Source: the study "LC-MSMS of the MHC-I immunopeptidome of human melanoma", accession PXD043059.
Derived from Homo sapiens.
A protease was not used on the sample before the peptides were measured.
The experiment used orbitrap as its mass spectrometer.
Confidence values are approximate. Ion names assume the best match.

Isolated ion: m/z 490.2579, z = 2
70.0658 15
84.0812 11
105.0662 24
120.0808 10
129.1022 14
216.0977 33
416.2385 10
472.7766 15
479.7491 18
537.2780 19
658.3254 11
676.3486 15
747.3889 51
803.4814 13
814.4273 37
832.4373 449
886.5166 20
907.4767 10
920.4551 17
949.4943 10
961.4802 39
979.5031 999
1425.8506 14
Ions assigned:
- 120.0808: Imm-F
- 216.0977: b2
- 537.2780: y5
- 658.3254: b7
- 676.3486: y6-NH3
- 747.3889: y7-NH3
- 814.4273: b8
- 979.5031: precursor
Proposed peptide: SQARSGARF - 90%
PTMs: none
Backbone bonds with an ion: 4 of 8
Organism: Homo sapiens
Measured neutral mass: 978.501 Da
Order not shown by the fragments: S1-Q2, A3-R4, S5-A7